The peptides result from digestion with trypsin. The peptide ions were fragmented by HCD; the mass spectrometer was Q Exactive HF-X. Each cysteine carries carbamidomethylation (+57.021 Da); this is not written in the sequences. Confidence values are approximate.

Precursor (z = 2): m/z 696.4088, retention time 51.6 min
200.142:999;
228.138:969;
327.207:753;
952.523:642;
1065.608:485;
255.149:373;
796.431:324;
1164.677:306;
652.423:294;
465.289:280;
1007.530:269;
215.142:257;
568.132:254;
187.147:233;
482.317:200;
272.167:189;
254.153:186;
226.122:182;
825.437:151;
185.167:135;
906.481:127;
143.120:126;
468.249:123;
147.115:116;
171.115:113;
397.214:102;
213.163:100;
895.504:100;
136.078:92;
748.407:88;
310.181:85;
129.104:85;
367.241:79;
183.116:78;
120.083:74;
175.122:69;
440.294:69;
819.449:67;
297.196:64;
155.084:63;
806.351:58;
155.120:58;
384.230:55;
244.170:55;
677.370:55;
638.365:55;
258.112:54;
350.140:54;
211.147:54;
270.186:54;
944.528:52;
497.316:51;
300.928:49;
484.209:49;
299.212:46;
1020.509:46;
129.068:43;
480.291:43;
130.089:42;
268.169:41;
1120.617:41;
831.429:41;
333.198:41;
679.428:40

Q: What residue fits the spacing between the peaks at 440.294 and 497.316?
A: The gap is 57.022, which matches glycine (G), residue mass 57.021.

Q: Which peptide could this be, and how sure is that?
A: NIVLGVTGGIASYK
Estimated probability: 0.99
Next best: none

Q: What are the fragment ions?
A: [(200.142, "a2"), (228.138, "b2"), (327.207, "b3"), (952.523, "y10"), (1065.608, "y11"), (796.431, "y8"), (1164.677, "y12"), (185.167, "internal IV-28"), (143.120, "internal LG-28"), (468.249, "y4"), (147.115, "y1"), (171.115, "internal LG"), (397.214, "y3"), (213.163, "internal IV"), (895.504, "y9"), (136.078, "imm(Y)"), (310.181, "y2"), (129.104, "y1-18"), (440.294, "b4"), (677.370, "y7-18"), (638.365, "y6"), (270.186, "internal VLG"), (497.316, "b5"), (299.212, "a3"), (480.291, "b5-17"), (130.089, "y1-17"), (679.428, "b7-18")]

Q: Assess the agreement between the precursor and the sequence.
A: Theory gives m/z 696.3983; the error is then +15.1 ppm.

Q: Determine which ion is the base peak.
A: Peak at m/z 200.142, assigned a2: the first 2 residues (NI), charge 1+, minus CO.